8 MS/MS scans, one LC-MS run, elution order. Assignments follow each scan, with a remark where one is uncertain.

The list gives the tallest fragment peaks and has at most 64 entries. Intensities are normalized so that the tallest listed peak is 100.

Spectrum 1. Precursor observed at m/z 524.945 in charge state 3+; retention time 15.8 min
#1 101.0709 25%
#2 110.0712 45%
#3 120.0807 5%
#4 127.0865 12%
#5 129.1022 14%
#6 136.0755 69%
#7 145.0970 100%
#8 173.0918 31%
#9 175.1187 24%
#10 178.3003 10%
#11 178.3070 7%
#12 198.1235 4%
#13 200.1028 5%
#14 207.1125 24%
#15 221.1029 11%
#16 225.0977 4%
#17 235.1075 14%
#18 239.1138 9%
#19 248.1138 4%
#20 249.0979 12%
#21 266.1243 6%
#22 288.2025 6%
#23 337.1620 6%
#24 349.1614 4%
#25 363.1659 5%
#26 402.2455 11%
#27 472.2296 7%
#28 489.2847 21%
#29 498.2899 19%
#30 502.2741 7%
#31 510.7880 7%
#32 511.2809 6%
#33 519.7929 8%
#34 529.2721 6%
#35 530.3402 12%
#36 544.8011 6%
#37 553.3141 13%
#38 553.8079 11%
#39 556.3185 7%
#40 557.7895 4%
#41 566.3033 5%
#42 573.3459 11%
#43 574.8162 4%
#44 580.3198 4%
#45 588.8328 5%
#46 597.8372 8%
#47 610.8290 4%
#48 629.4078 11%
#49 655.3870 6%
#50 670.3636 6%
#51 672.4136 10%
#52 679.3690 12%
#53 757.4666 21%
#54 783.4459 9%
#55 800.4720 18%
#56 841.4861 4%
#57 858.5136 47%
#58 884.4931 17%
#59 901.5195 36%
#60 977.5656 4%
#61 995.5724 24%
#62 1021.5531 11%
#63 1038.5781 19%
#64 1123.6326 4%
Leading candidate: none found

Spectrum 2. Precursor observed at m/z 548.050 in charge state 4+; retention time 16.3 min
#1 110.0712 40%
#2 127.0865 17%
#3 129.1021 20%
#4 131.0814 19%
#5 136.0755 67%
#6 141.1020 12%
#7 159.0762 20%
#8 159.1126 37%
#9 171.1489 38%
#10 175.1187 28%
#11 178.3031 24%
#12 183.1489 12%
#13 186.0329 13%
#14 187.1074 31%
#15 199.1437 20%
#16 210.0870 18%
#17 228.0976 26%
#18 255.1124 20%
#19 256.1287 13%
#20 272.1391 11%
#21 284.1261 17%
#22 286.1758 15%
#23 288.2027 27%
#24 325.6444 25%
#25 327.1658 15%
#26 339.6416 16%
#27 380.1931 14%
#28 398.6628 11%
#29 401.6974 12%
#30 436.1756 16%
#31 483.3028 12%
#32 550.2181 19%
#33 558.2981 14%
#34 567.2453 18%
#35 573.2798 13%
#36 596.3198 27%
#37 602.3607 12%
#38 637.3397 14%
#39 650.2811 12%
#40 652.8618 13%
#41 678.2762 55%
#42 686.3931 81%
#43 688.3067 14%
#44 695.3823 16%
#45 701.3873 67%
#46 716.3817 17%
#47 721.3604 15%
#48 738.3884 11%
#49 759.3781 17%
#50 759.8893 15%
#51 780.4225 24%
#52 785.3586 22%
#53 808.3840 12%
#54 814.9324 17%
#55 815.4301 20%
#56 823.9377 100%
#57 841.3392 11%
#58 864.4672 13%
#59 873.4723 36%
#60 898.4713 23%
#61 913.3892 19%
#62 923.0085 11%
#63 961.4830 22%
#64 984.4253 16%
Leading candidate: ASSVVVSGTPIHRPN(+0.98)GQTRPK
Estimated confidence: 0.99
Other possibilities: none
Mods: deamidation on N15; Intensity explained: 43%; Protein: Fumarylacetoacetase (O3P69_006193, A0AAW0U9E2)
Interpreted peaks:
* 110.07 = H immonium
* 129.10 = y1-H2O
* 131.08 = a2
* 159.08 = b2
* 228.10 = b3-H2O
* 256.13 = internal GTP
* 286.18 = internal SVV
* 327.17 = b4-H2O
* 483.30 = y4-H2O
* 596.32 = y10 2+
* 652.86 = y11 2+
* 686.39 = y6
* 701.39 = y12 2+
* 716.38 = internal PIHRPN(+0.98)
* 780.42 = y14 2+
* 814.93 = y15-H2O 2+
* 815.43 = y15-NH3 2+
* 823.94 = y15 2+
* 864.47 = y16-H2O 2+
* 873.47 = y16 2+
* 898.47 = y8
* 923.01 = y17 2+

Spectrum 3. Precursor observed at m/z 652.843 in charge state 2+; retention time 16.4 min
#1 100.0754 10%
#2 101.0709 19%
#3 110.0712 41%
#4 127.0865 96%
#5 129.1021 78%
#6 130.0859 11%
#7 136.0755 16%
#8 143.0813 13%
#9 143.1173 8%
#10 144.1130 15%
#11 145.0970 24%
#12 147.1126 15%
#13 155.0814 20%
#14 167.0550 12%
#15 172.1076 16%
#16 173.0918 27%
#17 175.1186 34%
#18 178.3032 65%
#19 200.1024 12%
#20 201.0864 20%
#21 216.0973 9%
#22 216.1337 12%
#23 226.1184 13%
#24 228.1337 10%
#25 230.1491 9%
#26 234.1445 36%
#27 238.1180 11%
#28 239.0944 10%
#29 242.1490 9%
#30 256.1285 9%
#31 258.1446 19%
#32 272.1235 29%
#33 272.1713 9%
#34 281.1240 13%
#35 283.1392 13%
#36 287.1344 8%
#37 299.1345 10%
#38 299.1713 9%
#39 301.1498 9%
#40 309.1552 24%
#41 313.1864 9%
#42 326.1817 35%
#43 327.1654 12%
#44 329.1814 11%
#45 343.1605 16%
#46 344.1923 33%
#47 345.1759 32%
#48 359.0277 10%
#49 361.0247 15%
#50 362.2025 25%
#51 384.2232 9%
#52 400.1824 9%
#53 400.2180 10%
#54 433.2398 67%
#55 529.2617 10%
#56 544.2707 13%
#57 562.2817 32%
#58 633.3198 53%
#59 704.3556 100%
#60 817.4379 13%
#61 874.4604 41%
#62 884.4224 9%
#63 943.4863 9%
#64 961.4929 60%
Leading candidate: ATK(+43.01)SGIAAEAQSK
Estimated confidence: 0.90
Other possibilities: none
Mods: carbamylation on K3; Intensity explained: 66%; Protein: Transgelin (O3P69_015485, A0AAW0T5X2)
Interpreted peaks:
* 101.07 = Q immonium
* 129.10 = y1-H2O
* 130.09 = y1-NH3
* 143.08 = internal AA
* 145.10 = a2
* 147.11 = y1
* 155.08 = b2-H2O
* 172.11 = internal AQ-CO
* 173.09 = b2
* 200.10 = internal AQ
* 201.09 = internal AE
* 216.10 = internal QS
* 216.13 = y2-H2O
* 234.14 = y2
* 242.15 = internal GIA
* 258.14 = internal SGI
* 272.12 = internal AAE
* 287.13 = internal AQS
* 313.19 = internal GIAA
* 326.18 = b3-H2O
* 327.17 = b3-NH3
* 329.18 = internal SGIA
* 343.16 = internal AAEA
* 344.19 = b3
* 345.18 = y3-NH3
* 362.20 = y3
* 400.18 = internal AEAQ
* 400.22 = y8-H2O 2+
* 433.24 = y4
* 544.27 = y5-H2O
* 562.28 = y5
* 633.32 = y6
* 704.36 = y7
* 817.44 = y8
* 874.46 = y9
* 943.49 = b10
* 961.49 = y10

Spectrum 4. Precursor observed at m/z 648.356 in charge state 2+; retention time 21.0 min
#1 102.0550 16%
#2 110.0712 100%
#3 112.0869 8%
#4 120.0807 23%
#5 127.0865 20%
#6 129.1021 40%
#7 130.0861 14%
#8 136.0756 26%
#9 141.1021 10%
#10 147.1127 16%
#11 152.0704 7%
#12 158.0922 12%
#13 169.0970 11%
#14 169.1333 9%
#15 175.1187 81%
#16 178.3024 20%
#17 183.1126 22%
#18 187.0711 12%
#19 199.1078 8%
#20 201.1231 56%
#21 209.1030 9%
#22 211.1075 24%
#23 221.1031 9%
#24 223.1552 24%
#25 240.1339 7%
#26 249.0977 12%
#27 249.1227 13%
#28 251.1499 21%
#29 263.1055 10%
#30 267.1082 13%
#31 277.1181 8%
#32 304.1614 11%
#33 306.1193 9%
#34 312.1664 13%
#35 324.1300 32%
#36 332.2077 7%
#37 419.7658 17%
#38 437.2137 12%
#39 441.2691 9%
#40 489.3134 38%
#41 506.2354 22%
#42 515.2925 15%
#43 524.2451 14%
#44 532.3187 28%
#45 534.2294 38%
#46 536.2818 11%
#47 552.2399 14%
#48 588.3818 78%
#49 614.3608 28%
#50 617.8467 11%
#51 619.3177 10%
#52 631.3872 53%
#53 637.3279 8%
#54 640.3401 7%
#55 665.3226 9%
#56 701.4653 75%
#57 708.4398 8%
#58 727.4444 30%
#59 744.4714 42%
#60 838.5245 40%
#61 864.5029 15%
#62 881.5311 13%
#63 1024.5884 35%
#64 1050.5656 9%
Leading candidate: EVGEHLVSVK(+43.01)R
Estimated confidence: 0.80
Other possibilities: something unlisted (prob. 0.20)
Interpreted peaks:
* 102.06 = a1
* 110.07 = H immonium
* 112.09 = R-NH3 immonium
* 158.09 = y1-NH3
* 175.12 = y1
* 187.07 = internal GE
* 201.12 = a2
* 211.11 = b2-H2O
* 223.16 = internal HL-CO
* 249.10 = internal EH-H2O
* 251.15 = internal HL
* 267.11 = internal EH
* 306.12 = internal GEH-H2O
* 324.13 = internal GEH
* 437.21 = internal GEHL
* 441.27 = y7 2+
* 515.29 = y4-NH3
* 524.25 = a5
* 532.32 = y4
* 534.23 = b5-H2O
* 552.24 = b5
* 614.36 = y5-NH3
* 631.39 = y5
* 637.33 = a6
* 665.32 = b6
* 727.44 = y6-NH3
* 744.47 = y6
* 864.50 = y7-NH3
* 881.53 = y7
* 1050.57 = y9-NH3

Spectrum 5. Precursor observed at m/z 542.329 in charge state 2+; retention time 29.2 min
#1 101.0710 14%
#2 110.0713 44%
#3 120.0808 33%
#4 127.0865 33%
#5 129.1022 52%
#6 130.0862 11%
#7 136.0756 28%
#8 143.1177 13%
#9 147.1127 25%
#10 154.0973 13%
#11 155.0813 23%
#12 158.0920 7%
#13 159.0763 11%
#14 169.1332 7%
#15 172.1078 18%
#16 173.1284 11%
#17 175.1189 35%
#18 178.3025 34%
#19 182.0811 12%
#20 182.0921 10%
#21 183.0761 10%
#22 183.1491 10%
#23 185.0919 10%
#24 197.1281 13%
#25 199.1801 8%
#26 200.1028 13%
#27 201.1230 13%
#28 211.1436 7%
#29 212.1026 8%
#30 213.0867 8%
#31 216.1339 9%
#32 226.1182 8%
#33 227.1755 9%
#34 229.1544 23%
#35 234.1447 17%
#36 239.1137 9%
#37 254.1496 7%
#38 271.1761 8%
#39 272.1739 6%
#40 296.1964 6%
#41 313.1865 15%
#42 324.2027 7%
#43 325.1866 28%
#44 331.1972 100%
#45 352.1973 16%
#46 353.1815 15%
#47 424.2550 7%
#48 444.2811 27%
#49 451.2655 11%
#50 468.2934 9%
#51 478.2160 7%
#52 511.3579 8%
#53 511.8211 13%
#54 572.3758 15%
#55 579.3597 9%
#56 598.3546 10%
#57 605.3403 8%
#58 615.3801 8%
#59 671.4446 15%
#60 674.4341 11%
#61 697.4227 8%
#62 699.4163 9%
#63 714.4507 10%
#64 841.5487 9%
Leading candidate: QAGLVK(+43.01)LPSK
Estimated confidence: 0.90
Other possibilities: none
Mods: carbamylation on K6; Intensity explained: 40%; Protein: Vacuolar proton pump subunit B (O3P69_012362, A0A168SAB3)
Interpreted peaks:
* 101.07 = a1
* 129.10 = y1-H2O
* 130.09 = y1-NH3
* 147.11 = y1
* 172.11 = a2
* 182.09 = b2-H2O
* 183.08 = b2-NH3
* 200.10 = b2
* 216.13 = y2-H2O
* 234.14 = y2
* 239.11 = b3-H2O
* 313.19 = y3-H2O
* 331.20 = y3
* 352.20 = b4-H2O
* 353.18 = b4-NH3
* 444.28 = y4
* 451.27 = b5-H2O
* 598.35 = y5-NH3
* 615.38 = y5
* 697.42 = y6-NH3
* 714.45 = y6

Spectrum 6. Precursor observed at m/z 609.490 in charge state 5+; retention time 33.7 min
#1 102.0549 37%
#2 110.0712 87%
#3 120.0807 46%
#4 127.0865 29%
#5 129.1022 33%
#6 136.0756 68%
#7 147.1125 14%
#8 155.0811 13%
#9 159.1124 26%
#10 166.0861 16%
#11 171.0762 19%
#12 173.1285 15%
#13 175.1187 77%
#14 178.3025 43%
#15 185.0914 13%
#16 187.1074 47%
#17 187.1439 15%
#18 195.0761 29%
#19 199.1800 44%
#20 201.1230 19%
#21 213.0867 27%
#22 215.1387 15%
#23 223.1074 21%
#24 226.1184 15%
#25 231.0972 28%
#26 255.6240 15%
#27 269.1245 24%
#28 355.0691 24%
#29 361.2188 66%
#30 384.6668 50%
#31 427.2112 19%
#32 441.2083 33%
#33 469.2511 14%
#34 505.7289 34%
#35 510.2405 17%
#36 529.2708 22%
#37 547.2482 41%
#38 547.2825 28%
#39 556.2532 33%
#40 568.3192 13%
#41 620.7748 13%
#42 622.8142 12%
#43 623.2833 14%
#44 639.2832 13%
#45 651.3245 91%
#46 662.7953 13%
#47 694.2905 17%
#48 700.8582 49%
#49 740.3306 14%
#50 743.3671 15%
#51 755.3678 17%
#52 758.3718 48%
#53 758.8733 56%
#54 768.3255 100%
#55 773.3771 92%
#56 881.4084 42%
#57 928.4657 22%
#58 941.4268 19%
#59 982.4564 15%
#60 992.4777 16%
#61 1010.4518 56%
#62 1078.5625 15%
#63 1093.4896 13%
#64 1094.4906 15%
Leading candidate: HRTDEEIETETSVDVGSLRDPEADSVR at M+1
Estimated confidence: 0.99
Other possibilities: none
Mods: none; Intensity explained: 68%; Protein: Cytochrome b-c1 complex subunit Rieske, mitochondrial (O3P69_016937, A0AAW0TUF3)
Interpreted peaks:
* 102.05 = E immonium
* 110.07 = H immonium
* 159.11 = internal SV-CO
* 173.13 = internal SL-CO
* 175.12 = y1
* 185.09 = internal DP-CO
* 187.11 = internal SV
* 201.12 = internal SL
* 213.09 = internal DP
* 231.10 = internal ET
* 255.62 = b4 2+
* 361.22 = y3
* 384.67 = b6 2+
* 441.21 = b7 2+
* 505.73 = b8 2+
* 510.24 = b4
* 529.27 = y5-H2O
* 547.25 = b9-H2O 2+
* 547.28 = y5
* 556.25 = b9 2+
* 620.77 = b10 2+
* 622.81 = y11 2+
* 639.28 = b5
* 651.32 = y12 2+
* 700.86 = y13 2+
* 740.33 = a6
* 755.37 = y7-H2O
* 758.37 = y14 2+
* 758.87 = y14 2+ 13C
* 768.33 = b6
* 773.38 = y7
* 881.41 = b7
* 982.46 = a8
* 1010.45 = b8
* 1093.49 = b9-H2O
* 1094.49 = b9-H2O 13C

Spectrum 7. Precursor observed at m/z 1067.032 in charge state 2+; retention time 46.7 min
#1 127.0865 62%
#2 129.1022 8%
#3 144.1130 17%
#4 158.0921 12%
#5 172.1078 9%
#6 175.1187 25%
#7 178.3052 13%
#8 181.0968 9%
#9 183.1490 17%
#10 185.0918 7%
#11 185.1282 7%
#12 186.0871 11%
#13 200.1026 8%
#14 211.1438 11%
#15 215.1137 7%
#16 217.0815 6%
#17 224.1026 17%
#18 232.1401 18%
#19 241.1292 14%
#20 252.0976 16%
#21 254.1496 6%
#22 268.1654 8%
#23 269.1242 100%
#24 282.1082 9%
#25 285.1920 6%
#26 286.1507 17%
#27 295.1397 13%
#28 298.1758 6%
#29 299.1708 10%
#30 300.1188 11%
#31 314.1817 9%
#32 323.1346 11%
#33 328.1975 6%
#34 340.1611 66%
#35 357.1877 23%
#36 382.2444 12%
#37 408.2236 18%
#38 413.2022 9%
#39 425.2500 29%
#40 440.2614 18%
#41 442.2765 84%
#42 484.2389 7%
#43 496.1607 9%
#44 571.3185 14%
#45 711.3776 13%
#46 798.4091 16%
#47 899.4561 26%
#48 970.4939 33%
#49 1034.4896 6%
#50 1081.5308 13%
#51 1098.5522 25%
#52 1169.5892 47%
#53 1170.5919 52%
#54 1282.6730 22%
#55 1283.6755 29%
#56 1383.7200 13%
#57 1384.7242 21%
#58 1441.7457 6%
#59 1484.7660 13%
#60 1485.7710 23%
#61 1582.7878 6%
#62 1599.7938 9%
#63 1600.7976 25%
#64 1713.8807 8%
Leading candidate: K(+43.01)NALDTTLAQATSGM(+15.99)EPIGR
Estimated confidence: 0.35
Other possibilities: something unlisted (prob. 0.65)
Interpreted peaks:
* 144.11 = a1
* 158.09 = y1-NH3
* 175.12 = y1
* 215.11 = y2-NH3
* 232.14 = y2
* 268.17 = internal PIG
* 269.12 = b2-NH3
* 286.15 = b2
* 299.17 = internal NAL
* 328.20 = y3-NH3
* 340.16 = b3-NH3
* 357.19 = b3
* 425.25 = y4-NH3
* 442.28 = y4
* 571.32 = y5
* 711.38 = y7-CH4SO
* 798.41 = y8-CH4SO
* 899.46 = y9-CH4SO
* 970.49 = y10-CH4SO
* 1034.49 = y10
* 1098.55 = y11-CH4SO
* 1169.59 = y12-CH4SO
* 1170.59 = y12-CH4SO 13C
* 1282.67 = y13-CH4SO
* 1283.68 = y13-CH4SO 13C
* 1383.72 = y14-CH4SO
* 1384.72 = y14-CH4SO 13C
* 1484.77 = y15-CH4SO
* 1485.77 = y15-CH4SO 13C
* 1599.79 = y16-CH4SO

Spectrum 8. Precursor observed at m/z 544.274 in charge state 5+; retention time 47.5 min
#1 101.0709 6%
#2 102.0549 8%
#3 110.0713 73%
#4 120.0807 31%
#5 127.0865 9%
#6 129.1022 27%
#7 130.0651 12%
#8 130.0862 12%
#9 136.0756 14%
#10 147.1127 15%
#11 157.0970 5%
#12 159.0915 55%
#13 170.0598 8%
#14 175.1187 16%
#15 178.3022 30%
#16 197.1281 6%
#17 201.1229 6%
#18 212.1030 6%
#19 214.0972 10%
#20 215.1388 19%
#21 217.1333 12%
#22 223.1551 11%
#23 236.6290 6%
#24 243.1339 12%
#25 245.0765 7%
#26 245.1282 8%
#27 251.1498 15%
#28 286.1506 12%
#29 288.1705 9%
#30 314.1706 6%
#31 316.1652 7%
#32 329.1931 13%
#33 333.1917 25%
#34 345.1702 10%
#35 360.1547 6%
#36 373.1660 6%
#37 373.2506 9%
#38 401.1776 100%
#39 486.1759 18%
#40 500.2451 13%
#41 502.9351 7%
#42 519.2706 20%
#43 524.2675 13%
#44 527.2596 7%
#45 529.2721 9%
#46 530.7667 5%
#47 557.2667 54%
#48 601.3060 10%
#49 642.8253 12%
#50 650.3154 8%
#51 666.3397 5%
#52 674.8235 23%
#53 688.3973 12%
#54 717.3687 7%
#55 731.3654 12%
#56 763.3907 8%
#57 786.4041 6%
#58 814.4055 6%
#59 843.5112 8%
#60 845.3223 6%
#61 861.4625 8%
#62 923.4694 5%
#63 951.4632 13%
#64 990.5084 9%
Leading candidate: REDVGVGTHHLM(+15.99)IHLENPFWWK
Estimated confidence: 0.99
Other possibilities: none
Mods: oxidation on M12; Intensity explained: 70%; Termini: one end was not made by the enzyme
Interpreted peaks:
* 102.05 = E immonium
* 110.07 = H immonium
* 120.08 = F immonium
* 129.10 = y1-H2O
* 130.09 = y1-NH3
* 147.11 = y1
* 157.10 = internal VG
* 159.09 = W immonium
* 212.10 = internal NP
* 215.14 = internal LE-CO
* 217.13 = internal PF-CO
* 223.16 = internal HL-CO
* 243.13 = internal LE
* 245.08 = internal ED
* 245.13 = internal PF
* 251.15 = internal HL
* 286.15 = b2
* 316.17 = y2-NH3
* 333.19 = y2
* 345.17 = internal WW-CO
* 373.17 = internal WW
* 401.18 = b3
* 500.25 = b4
* 519.27 = y3
* 529.27 = a5
* 557.27 = b5
* 601.31 = b11 2+
* 666.34 = y4
* 674.82 = b12 2+
* 731.37 = b13 2+
* 763.39 = y5
* 786.40 = a8
* 814.41 = b8
* 923.47 = a9
* 951.46 = b9

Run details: The sample derives from Scylla paramamosain. The protease used was trypsin. The mass spectrometer used was Orbitrap Fusion Lumos, with HCD as the fragmentation method.